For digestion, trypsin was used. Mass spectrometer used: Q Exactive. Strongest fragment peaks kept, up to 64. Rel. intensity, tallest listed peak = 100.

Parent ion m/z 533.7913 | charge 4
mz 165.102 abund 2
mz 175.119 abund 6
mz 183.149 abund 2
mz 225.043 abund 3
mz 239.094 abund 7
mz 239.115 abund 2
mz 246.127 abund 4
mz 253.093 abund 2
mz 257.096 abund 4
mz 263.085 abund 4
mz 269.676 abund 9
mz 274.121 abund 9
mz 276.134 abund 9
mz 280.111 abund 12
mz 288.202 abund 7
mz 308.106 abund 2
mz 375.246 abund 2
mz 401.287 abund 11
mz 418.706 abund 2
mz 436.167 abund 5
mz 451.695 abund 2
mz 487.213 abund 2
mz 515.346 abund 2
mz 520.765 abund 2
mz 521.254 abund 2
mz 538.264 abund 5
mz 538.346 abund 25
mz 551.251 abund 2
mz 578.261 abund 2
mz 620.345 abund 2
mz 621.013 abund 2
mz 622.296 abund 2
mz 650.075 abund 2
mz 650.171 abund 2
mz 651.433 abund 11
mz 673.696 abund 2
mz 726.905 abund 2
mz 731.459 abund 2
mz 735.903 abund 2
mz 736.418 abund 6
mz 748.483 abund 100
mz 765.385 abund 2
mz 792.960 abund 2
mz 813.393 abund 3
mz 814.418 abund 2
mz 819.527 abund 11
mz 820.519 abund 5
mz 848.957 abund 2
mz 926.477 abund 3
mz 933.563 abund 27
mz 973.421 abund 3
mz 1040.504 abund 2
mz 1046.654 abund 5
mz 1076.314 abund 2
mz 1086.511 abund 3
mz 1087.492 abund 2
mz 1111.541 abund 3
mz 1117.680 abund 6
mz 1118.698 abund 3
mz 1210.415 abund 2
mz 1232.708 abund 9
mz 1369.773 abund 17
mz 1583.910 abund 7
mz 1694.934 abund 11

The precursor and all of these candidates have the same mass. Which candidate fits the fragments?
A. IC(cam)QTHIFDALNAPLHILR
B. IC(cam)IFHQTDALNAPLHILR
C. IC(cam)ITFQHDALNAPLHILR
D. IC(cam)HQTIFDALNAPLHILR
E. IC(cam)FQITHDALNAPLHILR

E: IC(cam)FQITHDALNAPLHILR. Count of matched b and y ions: 16 for A, 16 for B, 17 for C, 16 for D and 19 for E.

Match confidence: 99%
Fragment annotation: y1 (175.119), y2 (288.202), y3 (401.287), y4 (538.346), y4^2+ (269.676), y5 (651.433), y6 (748.483), y7 (819.527), y8 (933.563), y9 (1046.654), y10 (1117.680), y11 (1232.708), y12 (1369.773), y13^2+ (735.903), y14 (1583.910), y16^3+ (620.345), y17^3+ (673.696), b2 (274.121), b9 (1086.511), y6-NH3 (731.459), y13-H2O^2+ (726.905), y15-NH3 (1694.934), a2 (246.127), int(TH) (239.115), int(HD) (253.093), int(FQ) (276.134), int(C(cam)F-CO) (280.111), int(C(cam)F) (308.106), int(C(cam)FQ) (436.167)